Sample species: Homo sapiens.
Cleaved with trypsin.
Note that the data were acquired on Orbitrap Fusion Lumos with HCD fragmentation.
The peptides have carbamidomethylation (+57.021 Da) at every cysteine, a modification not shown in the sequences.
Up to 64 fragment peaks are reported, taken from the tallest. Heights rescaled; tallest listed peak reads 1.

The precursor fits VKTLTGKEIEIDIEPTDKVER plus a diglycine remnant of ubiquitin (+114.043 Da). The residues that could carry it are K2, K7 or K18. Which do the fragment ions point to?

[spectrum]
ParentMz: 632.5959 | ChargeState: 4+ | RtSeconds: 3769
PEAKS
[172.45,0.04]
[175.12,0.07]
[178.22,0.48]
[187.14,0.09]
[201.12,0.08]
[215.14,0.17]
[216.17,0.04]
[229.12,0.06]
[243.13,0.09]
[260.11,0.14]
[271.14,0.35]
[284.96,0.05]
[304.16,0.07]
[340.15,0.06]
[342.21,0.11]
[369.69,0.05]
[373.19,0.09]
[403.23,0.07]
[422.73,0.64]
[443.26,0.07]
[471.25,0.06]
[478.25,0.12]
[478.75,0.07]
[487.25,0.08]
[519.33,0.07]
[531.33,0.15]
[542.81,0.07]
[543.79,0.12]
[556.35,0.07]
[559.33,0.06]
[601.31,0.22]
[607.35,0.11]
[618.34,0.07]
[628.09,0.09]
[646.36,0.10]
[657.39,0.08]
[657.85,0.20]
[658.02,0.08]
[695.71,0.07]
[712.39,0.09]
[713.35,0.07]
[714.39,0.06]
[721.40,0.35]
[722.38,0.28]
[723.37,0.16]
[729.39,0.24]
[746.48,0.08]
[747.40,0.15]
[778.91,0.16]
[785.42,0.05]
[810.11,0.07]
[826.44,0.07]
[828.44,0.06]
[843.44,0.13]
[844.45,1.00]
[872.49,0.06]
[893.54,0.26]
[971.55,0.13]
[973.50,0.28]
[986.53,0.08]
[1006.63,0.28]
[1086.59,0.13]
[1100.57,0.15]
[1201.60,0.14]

K2 is the modified position, so the peptide reads VK(+114.04)TLTGKEIEIDIEPTDKVER. Modification at K2 explains b2 at 342.21, y17+++ at 658.02 and y17++ at 986.53; modification at K7 does not. The evidence from y7++ at 422.73, b12++ at 721.40 and y7 at 844.45 fits K2 and not K18.

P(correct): 0.99
Peak assignments:
175.12  y1
187.14  internal-TL-CO
201.12  internal-ID-CO
215.14  internal-TL
229.12  internal-ID
243.13  internal-EI
304.16  y2
342.21  b2
403.23  y3
422.73  y7++
443.26  b3
471.25  internal-IEID
478.25  y8-H2O++
487.25  y8++
531.33  y4
543.79  y9++
556.35  b4
601.31  y10++
607.35  b10++
628.09  prec-H2O++++
646.36  y5
657.39  b5
657.85  y11++
658.02  y17+++
695.71  y18+++
712.39  b12-H2O++
721.40  b12++
722.38  y12++
729.39  y19+++
747.40  y6
778.91  y13++
810.11  y20+++
826.44  y7-H2O
843.44  y14++
844.45  y7
971.55  b8
973.50  y8
986.53  y17++
1086.59  y9
1201.60  y10